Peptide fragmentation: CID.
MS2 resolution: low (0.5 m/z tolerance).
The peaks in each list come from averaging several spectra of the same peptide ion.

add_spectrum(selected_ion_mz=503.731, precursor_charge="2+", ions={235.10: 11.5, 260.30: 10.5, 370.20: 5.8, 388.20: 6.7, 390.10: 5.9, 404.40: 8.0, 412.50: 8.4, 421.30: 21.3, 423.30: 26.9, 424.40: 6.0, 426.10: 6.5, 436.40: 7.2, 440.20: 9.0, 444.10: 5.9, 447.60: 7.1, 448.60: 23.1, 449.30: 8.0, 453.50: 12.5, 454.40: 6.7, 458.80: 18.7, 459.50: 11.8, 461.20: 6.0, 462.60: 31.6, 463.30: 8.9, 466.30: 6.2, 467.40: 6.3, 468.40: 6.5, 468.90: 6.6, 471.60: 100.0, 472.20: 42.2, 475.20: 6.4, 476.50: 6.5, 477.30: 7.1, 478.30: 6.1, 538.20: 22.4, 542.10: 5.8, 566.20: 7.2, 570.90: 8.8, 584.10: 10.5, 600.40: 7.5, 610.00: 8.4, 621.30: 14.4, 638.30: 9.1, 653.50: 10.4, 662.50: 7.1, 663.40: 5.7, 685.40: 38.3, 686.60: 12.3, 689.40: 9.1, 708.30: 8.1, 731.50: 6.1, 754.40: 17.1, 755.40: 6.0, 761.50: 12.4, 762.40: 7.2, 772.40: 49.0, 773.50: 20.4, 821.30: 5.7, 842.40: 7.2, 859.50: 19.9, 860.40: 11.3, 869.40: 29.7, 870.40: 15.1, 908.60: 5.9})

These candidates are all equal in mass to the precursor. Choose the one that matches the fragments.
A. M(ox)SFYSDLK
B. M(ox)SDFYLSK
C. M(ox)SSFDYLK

The answer is C. Matches among the b and y ions: 6 for A, 5 for B and 9 for C.

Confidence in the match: 0.99
Identified fragments: 235.10 b2, 260.30 y2, 423.30 y3, 424.40 y3 isotope, 538.20 y4, 566.20 b5-H2O, 584.10 b5, 685.40 y5, 686.60 y5 isotope, 754.40 y6-H2O, 772.40 y6, 773.50 y6 isotope, 859.50 y7